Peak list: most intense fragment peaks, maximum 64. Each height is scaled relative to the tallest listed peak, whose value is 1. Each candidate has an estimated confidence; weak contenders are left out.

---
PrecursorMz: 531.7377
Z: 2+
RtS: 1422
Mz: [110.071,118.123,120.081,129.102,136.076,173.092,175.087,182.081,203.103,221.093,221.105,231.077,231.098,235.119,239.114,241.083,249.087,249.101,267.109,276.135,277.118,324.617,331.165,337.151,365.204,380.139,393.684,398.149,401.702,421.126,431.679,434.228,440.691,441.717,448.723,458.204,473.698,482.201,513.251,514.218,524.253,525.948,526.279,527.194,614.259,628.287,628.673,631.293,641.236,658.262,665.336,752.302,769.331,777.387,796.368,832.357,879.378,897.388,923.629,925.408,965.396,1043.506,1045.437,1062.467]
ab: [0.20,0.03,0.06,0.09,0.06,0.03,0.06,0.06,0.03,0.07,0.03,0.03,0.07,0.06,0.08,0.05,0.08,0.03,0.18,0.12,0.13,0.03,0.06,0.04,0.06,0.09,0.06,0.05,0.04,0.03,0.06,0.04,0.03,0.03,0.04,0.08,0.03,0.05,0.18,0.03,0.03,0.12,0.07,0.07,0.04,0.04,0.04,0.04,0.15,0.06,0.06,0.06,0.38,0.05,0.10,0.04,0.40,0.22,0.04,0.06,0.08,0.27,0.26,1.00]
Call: HEMENKQF
Posterior probability: 0.99
Modified residues: none
Precursor mass error: +0.8 ppm
From protein: Small subunit processome component 20 homolog (UTP20, O75691)
Residues: 748-755
Taxon: Homo sapiens
Observed mass: 1061.461 Da
Residues whose order the peaks leave open: none
Identified fragments: 796.368 [y6] | 925.408 [y7] | 267.109 [b2] | 398.149 [b3] | 527.194 [b4] | 641.236 [b5] | 769.331 [b6] | 897.388 [b7] | 276.135 [y2-H2O] | 277.118 [y2-NH3] | 249.101 [b2-H2O] | 380.139 [b3-H2O] | 752.302 [b6-NH3] | 879.378 [b7-H2O] | 440.691 [b7-NH3(2+)] | 239.114 [a2] | 1062.467 [precursor] | 110.071 [immonium H] | 120.081 [immonium F]

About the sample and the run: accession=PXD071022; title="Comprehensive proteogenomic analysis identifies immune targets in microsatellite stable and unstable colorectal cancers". Biological source: Homo sapiens. Recorded for this sample: material: primary tumor tissue (large intestine); clinical group: colorectal adenocarcinoma; extract: HLA class I peptides (W6/32 immunoprecipitation). The peptides went into the measurement without being digested by a protease. Spectra were acquired on Orbitrap Ascend.